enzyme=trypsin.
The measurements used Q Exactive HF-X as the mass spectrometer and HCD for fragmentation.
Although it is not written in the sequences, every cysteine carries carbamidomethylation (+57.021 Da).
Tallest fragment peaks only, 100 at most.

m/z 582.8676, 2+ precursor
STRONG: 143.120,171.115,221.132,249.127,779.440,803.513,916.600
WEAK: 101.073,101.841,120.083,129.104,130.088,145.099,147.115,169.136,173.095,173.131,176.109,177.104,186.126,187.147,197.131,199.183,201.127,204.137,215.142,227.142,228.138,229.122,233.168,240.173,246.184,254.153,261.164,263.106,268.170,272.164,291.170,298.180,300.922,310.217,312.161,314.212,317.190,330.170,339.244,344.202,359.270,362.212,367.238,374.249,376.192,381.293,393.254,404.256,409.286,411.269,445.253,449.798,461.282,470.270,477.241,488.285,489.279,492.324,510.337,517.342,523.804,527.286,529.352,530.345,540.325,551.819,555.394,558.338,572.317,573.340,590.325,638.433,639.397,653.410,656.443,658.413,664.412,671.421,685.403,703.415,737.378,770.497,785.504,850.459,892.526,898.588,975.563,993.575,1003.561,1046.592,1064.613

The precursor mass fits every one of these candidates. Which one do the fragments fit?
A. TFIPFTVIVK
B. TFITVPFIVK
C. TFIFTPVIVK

C: TFIFTPVIVK.

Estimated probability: 90%
Marked peaks: 147.115: y1+ | 246.184: y2+ | 359.270: y3+ | 555.394: y5+ | 656.443: y6+ | 803.513: y7+ | 916.600: y8+ | 249.127: b2+ | 362.212: b3+ | 129.104: y1-H2O+ | 130.088: y1-NH3+ | 638.433: y6-H2O+ | 785.504: y7-H2O+ | 393.254: y7-H2O++ | 898.588: y8-H2O+ | 449.798: y8-H2O++ | 344.202: b3-H2O+ | 221.132: a2+ | 169.136: int. PV-CO | 197.131: int. PV | 233.168: int. FI-CO | 261.164: int. FI | 298.180: int. TPV | 310.217: int. PVI | 409.286: int. PVIV | 411.269: int. TPVI | 445.253: int. FTPV | 120.083: imm. F
Further peaks fit a co-eluting peptide: VATLDFLLSGK, charge 2, m/z 582.35; its peaks: 171.115: b2+ | 204.137: y2+ | 272.164: b3+ | 291.170: y3+ | 404.256: y4+ | 517.342: y5+ | 664.412: y6+ | 779.440: y7+ | 892.526: y8+ | 993.575: y9+ | 1064.613: y10+